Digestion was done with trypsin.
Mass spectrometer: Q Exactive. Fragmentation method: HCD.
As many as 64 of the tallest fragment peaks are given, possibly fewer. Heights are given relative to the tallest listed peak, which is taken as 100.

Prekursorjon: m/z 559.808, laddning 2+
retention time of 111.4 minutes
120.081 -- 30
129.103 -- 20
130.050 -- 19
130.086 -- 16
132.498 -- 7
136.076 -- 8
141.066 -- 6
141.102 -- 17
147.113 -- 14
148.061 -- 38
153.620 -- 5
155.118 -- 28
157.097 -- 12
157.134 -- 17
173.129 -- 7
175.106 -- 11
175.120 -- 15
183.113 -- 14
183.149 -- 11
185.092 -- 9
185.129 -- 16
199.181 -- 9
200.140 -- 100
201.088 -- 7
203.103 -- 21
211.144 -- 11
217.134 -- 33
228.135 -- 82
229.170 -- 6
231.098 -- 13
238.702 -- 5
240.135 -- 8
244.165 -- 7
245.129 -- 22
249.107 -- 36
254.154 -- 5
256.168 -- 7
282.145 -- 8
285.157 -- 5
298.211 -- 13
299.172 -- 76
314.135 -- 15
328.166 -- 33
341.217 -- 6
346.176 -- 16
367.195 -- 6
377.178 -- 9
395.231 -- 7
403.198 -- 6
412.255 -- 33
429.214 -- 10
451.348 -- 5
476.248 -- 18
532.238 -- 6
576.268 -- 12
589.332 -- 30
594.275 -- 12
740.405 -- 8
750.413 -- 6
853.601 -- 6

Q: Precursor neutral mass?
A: Subtract 1.00728 from the m/z and multiply the result by 2: 1117.601 Da.

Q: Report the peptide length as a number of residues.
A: Length: 10 residues.

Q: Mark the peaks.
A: 148.061: y1, 249.107: y2, 594.275: y5, 228.135: b2, 299.172: b3, 412.255: b4, 130.050: y1-18, 231.098: y2-18, 576.268: y5-18, 282.145: b3-17, 395.231: b4-17, 200.140: a2, 157.134: int IA-28, 175.106: int TT-28, 183.149: int LP-28, 185.092: int TT-18, 185.129: int IA, 203.103: int TT, 211.144: int LP, 217.134: int PF-28, 245.129: int PF, 298.211: int IAL, 328.166: int PFT-18, 346.176: int PFT, 120.081: imm. F

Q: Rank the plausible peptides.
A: NIALLPFTTE (99%)

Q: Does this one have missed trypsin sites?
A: Count: 0.

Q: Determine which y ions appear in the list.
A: y1, y2 and y5.

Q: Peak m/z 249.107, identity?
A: m/z 249.107, ion y2, the last 2 residues (TE), charge 1+.